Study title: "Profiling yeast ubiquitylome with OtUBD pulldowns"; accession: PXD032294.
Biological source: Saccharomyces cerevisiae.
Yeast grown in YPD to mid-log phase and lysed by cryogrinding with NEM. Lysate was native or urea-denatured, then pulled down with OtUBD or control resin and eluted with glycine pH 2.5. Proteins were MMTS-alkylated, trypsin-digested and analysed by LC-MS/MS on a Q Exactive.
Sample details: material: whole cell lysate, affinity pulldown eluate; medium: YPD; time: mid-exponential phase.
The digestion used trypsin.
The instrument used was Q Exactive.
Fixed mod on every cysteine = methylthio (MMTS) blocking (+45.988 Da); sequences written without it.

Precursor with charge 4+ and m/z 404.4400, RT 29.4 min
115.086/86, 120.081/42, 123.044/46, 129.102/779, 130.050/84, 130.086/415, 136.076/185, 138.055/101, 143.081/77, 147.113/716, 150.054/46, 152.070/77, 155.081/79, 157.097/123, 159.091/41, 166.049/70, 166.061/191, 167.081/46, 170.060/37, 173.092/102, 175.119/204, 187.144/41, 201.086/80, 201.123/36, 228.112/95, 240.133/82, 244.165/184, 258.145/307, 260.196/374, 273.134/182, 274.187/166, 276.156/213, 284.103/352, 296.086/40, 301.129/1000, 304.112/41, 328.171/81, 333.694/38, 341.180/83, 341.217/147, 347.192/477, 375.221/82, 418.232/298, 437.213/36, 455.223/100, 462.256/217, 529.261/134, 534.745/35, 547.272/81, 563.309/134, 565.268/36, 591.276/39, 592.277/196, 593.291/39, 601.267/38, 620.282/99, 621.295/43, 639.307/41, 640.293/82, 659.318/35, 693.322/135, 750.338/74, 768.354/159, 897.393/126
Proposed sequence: YHPDKNPSEEAAEK [90%]
Modified residues: none; Molecular formula: C69H103N19O26; Theoretical neutral mass: 1613.7322 Da; Cleavages seen: 6 of 13
Ion assignments: [(115.086, "int(AA-CO)"), (129.102, "y1-H2O"), (130.086, "y1-NH3"), (136.076, "imm Y"), (143.081, "int(AA)"), (147.113, "y1"), (173.092, "int(EA-CO)"), (201.086, "int(EA)"), (258.145, "y2-H2O"), (273.134, "a2"), (276.156, "y2"), (301.129, "b2"), (341.180, "int(PDK)"), (347.192, "y3"), (418.232, "y4"), (455.223, "int(PDKN)"), (529.261, "y5-H2O"), (534.745, "b9++"), (547.272, "y5"), (639.307, "int(PDKNPS)")]